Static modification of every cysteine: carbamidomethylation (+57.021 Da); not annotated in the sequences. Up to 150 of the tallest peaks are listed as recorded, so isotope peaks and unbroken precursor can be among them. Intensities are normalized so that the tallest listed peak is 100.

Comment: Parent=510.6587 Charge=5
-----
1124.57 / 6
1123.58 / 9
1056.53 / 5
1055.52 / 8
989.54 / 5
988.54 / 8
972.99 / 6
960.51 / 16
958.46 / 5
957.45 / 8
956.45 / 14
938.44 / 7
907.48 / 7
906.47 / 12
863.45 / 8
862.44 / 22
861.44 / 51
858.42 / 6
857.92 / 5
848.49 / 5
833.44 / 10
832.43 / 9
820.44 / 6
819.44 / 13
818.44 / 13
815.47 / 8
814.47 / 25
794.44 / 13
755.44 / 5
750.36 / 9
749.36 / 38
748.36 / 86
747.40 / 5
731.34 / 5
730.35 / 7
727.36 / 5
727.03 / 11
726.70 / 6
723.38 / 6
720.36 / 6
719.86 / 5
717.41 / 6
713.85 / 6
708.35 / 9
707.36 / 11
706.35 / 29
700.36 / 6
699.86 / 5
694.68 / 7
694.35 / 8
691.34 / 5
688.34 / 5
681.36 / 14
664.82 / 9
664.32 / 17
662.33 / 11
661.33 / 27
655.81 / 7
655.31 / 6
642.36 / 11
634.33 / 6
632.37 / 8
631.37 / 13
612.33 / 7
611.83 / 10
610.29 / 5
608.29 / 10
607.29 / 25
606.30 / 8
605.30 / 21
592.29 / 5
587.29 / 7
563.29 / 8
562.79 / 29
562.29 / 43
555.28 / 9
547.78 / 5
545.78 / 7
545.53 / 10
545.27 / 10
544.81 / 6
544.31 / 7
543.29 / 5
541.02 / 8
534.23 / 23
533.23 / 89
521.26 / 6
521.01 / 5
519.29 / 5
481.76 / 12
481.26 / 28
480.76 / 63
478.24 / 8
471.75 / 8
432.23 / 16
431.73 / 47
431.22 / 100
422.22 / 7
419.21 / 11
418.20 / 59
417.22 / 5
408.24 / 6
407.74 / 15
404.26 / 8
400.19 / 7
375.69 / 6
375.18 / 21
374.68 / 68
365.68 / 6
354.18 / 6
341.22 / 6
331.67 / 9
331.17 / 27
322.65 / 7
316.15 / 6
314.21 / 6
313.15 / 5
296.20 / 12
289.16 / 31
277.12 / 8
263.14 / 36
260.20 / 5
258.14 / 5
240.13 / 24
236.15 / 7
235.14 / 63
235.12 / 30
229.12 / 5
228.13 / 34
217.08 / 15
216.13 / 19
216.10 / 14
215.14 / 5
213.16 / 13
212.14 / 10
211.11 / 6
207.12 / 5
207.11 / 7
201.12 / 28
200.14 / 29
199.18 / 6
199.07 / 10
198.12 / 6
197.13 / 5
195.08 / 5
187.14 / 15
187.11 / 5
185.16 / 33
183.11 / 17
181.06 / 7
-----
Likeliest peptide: GSINPHTKFESEVYVLSKDEGGR
Estimated confidence: 99%
Close rivals: n/a
Molecular formula: C111H173N31O38 | Error: +0.5 ppm | Bonds covered: 15 of 22 | Neutral mass: 2548.257 Da | Stretches of unproven order: G1-I3, H6-T7, F9-E10, S11-E12, G21-R23
Explained peaks:
| m/z | ion |
|---|---|
| 431.22 | y8^2 |
| 533.23 | y5 |
| 748.36 | y7 |
| 374.68 | y7^2 |
| 480.76 | y9^2 |
| 235.14 | VY-CO internal |
| 418.20 | y4 |
| 861.44 | y8 |
| 431.73 | y8^2 isotope |
| 562.29 | y10^2 |
| 749.36 | y7 isotope |
| 263.14 | VY internal |
| 228.13 | IN internal |
| 185.16 | VL-CO internal |
| 289.16 | y3 |
| 235.12 | PH internal |
| 200.14 | IN-CO internal |
| 562.79 | y10^2 isotope |
| 481.26 | y9^2 isotope |
| 331.17 | y6^2 |
| 661.33 | y6 |
| 240.13 | b3-H2O |
| 534.23 | y5 isotope |
| 862.44 | y8 isotope |
| 375.18 | y7^2 isotope |
| 216.13 | SK internal |
| 664.32 | b12^2 |
| 960.51 | y9 |
| 432.23 | y8^2 2nd isotope |
| 217.08 | ES internal |
| 213.16 | VL internal |
| 481.76 | y9^2 2nd isotope |
| 419.21 | y4 isotope |
| 727.03 | y19^3 isotope |
| 662.33 | y6 isotope |
| 199.07 | ES-H2O internal |
| 611.83 | y11^2 |
| 1123.58 | y10 |
| 664.82 | b12^2 isotope |
| 331.67 | y6^2 isotope |
| 750.36 | y7 2nd isotope |
| 863.45 | y8 2nd isotope |
| 563.29 | y10^2 2nd isotope |
| 277.12 | FE internal |
| 471.75 | y9-H2O^2 |
| 694.35 | y18^3 |
| 730.35 | y7-H2O |
| 236.15 | VY-CO internal isotope |
| 322.65 | y6-NH3^2 |
| 422.22 | y8-H2O^2 |
| 694.68 | y18^3 isotope |
| 612.33 | y11^2 isotope |
| 400.19 | y4-H2O |
| 655.81 | b12-H2O^2 isotope |
| 198.12 | SK-H2O internal |
| 211.11 | EV-H2O internal |
| 316.15 | SEV internal |
| 365.68 | y7-H2O^2 |
| 655.31 | b12-H2O^2 |
| 713.85 | b13^2 |
| 858.42 | y15^2 isotope |
| 720.36 | y13^2 isotope |
| 726.70 | y19^3 |
| 375.69 | y7^2 2nd isotope |
| 354.18 | b7^2 |
| 1124.57 | y10 isotope |
| 857.92 | y15^2 |
| 207.12 | PH-CO internal |
| 229.12 | EV internal |
| 258.14 | b3 |
| 719.86 | y13^2 |
Apparently also in the isolation window: ISIVEVM[Oxidation]GR (2+, m/z 510.28): b2 201.12, b3 314.21, y4 478.24, y5 607.29, y6 706.35, y7 819.44, y8 906.47

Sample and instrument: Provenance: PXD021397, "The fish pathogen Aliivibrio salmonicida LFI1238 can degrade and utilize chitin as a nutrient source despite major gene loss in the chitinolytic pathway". The biological source of the sample is Aliivibrio salmonicida LFI1238. The study tests whether the fish pathogen Aliivibrio salmonicida LFI1238 can degrade and use chitin despite gene decay in its chitinolytic pathway. Proteomics was done on cultures grown on beta-chitin as the sole carbon source, split into supernatant, cell pellet and substrate-bound fractions, to detect the chitinase and lytic polysaccharide monooxygenases. Conditions of this sample: strain: LFI1238; medium: minimal medium with 1% beta-chitin as sole carbon source; time: mid-exponential phase. Enzymatic digestion was performed using trypsin. The fragmentation method was HCD, and the measurements were made on Q Exactive.